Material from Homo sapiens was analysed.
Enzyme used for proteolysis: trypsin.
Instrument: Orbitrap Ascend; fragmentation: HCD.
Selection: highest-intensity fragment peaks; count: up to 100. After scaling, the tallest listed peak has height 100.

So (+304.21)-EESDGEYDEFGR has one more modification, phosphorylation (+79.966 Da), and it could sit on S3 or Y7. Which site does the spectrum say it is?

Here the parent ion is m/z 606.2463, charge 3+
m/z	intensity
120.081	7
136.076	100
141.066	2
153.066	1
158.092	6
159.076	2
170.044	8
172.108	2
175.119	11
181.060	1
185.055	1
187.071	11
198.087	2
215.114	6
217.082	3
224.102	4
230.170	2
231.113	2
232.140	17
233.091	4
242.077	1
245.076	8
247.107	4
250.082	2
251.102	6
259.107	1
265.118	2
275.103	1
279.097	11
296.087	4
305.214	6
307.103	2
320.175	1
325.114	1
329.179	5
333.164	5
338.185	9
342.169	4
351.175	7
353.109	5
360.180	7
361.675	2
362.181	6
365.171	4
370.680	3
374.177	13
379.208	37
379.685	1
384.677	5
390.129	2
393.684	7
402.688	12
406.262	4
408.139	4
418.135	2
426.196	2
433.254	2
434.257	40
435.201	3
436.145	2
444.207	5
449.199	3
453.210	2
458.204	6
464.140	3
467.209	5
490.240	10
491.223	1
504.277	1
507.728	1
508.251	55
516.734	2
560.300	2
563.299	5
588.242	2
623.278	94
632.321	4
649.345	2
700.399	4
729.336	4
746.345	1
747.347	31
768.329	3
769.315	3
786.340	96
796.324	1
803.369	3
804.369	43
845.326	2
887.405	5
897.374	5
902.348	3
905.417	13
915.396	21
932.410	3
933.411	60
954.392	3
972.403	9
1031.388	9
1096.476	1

The location is S3: (+304.21)-EES(+79.97)DGEYDEFGR. ion(s): y6 at 786.340, y8 at 972.403 and b6 at 1031.388 | fits: S3 | does not fit: Y7.

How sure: firm
Fragment annotation:
  136.076 imm(Y)
  786.340 y6
  623.278 y5
  933.411 b6-H3PO4
  508.251 y4
  804.369 b5-H3PO4
  434.257 b1
  379.208 y3
  747.347 b4-H3PO4
  232.140 y2
  175.119 y1
  187.071 internal-GE
  279.097 internal-YD
  490.240 y4-H2O
  1031.388 b6
  972.403 y8
  245.076 internal-DE
  120.081 imm(F)
  158.092 y1-NH3
  362.181 y3-NH3
  251.102 internal-YD-CO
  215.114 y2-NH3
  305.214 cleaved tag
  563.299 b2
  897.374 y7-H2O
  632.321 b3-H3PO4
  406.262 a1
  408.139 internal-EYD
  768.329 y6-H2O
  954.392 y8-H2O
  902.348 b5
  769.315 y6-NH3
  217.082 internal-DE-CO
  159.076 internal-GE-CO
  845.326 b4
  390.129 internal-EYD-H2O
  1096.476 b7-H3PO4
  491.223 y4-NH3